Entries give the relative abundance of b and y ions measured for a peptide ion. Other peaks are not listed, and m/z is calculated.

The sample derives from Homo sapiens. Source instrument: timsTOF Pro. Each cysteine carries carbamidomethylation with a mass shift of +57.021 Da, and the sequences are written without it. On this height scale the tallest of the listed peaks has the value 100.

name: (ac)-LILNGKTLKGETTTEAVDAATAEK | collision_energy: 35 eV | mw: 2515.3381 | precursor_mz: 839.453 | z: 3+
       peak_mz    rel_int (%)     Annotation
--------------------------------------------
       341.218             35          b_6²⁺
       347.193             41            y_3
       448.240             36            y_4
       519.277             40            y_5
       553.272             27         y_11²⁺
       590.314             36            y_6
       655.888             36         b_12²⁺
       681.429             31            b_6
       705.341             61            y_7
       706.411             36         b_13²⁺
       782.477             16            b_7
       804.410            100            y_8
       811.399             56         y_16²⁺
       821.457             36         b_15²⁺
       856.975             28         b_16²⁺
       875.447             60            y_9
       895.561             41            b_8
       906.509             36         b_17²⁺
       918.465             22         y_18²⁺
       964.023             43         b_18²⁺
       999.541             33         b_19²⁺
      1004.490              5           y_10
      1011.023             45         y_20²⁺
      1023.656             20            b_9
      1105.537             23           y_11
      1206.585             28           y_12
      1209.720             28           b_11
      1493.697              9           y_15
$$$$

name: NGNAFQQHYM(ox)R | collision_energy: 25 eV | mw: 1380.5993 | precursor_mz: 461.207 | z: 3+
       peak_mz    rel_int (%)     Annotation
--------------------------------------------
       322.154             53            y_2
       357.152             79            b_4
       439.701            100          y_6²⁺
       485.218             84            y_3
       548.753             62          y_8²⁺
       622.277             56            y_4
       750.335             66            y_5
$$$$

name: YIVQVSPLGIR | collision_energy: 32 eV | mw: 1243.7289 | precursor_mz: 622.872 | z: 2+
       peak_mz    rel_int (%)     Annotation
--------------------------------------------
       277.155             38            b_2
       288.203             16            y_2
       345.224             28            y_3
       376.223             22            b_3
       458.309             28            y_4
       504.282             36            b_4
       555.361             32            y_5
       603.350             10            b_5
       642.393             72            y_6
       690.382             28            b_6
       741.462            100            y_7
       869.520             74            y_8
       900.519             18            b_8
       968.589             58            y_9
      1081.673             17           y_10
$$$$